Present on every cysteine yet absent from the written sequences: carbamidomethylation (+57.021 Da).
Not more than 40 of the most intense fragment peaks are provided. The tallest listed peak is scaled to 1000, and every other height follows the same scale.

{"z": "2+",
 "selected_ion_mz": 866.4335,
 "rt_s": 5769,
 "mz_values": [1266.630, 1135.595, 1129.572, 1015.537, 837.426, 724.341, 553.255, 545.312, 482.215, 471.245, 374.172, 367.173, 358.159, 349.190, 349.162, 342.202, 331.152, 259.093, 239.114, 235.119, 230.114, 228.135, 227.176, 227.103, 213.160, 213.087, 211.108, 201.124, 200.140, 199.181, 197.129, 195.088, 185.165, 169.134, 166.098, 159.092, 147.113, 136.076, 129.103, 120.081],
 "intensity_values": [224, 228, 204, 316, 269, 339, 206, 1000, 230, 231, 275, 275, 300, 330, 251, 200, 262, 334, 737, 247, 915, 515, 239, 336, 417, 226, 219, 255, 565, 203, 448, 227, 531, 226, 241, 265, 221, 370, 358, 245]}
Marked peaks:
ion	m/z
y2	230.114
y3	367.173
b2	239.114
b4	482.215
b6	724.341
b7	837.426
b11	1135.595
b12	1266.630
y2-NH3	213.087
y3-H2O	349.162
imm. W	159.092
Top candidate: HTGWIEILGAGMVHPN [very high]
Molecular formula: C78H118N22O21S | Monoisotopic mass: 1730.8563 Da | Precursor error: -2.2 ppm | Share of listed intensity explained: 29% | Peptide ends: one end was not made by the enzyme | Order not fixed by the main ion series: H1-T2, G3-W4, I5-E6, L8-G11, P15-N16

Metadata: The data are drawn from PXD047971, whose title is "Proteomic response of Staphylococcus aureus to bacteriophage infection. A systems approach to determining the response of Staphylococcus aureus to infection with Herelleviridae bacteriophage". The sample was obtained from Staphylococcus aureus. Conditions of this sample: strain: SA191REV (sequence type 239); material: cells; medium: LB. Cleavage enzyme: trypsin. Source instrument: Q Exactive HF.